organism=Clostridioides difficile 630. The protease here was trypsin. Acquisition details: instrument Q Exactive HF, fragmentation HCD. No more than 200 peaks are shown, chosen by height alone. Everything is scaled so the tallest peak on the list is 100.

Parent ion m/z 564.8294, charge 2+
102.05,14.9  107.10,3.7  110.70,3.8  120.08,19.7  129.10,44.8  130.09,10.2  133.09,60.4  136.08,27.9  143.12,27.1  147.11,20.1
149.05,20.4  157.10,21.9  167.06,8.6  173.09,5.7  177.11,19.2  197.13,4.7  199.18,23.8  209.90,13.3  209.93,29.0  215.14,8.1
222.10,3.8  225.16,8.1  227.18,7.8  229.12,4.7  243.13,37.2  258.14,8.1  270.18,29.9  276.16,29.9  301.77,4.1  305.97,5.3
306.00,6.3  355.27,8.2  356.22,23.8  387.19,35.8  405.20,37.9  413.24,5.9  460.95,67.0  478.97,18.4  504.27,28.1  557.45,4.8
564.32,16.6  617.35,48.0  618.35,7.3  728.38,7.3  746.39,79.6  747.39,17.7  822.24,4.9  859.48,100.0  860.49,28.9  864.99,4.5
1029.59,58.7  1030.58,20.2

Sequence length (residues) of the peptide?
The peptide is 10 residues long.

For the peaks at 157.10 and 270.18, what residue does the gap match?
Peak-to-peak difference 113.08; matches leucine or isoleucine (L/I), residue mass 113.08.

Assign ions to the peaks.
| m/z | ion |
|---|---|
| 147.11 | y1+ +K |
| 276.16 | y2+ +E |
| 405.20 | y3+ +E |
| 504.27 | y4+ +V |
| 617.35 | y5+ +L |
| 746.39 | y6+ +E |
| 859.48 | y7+ +L |
| 1029.59 | y9+ +GI |
| 157.10 | b2+ +VG |
| 270.18 | b3+ +I |
| 130.09 | y1-NH3+ |
| 258.14 | y2-H2O+ |
| 387.19 | y3-H2O+ |
| 728.38 | y6-H2O+ |
| 129.10 | a2+ |
| 199.18 | internal IL-CO |
| 215.14 | internal LE-CO |
| 227.18 | internal IL |
| 229.12 | internal VE |
| 243.13 | internal LE |
| 356.22 | internal ILE |
| 413.24 | internal GILE |
| 102.05 | immonium E |
| 618.35 | y5+ 13C |
| 747.39 | y6+ 13C |
| 860.49 | y7+ 13C |

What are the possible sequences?
VGILELVEEK, secure

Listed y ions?
y1, y2, y3, y4, y5, y6, y7 and y9.

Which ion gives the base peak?
The ion observed at m/z 859.48 is y7+. It represents the last 7 residues (LELVEEK), charge 1+.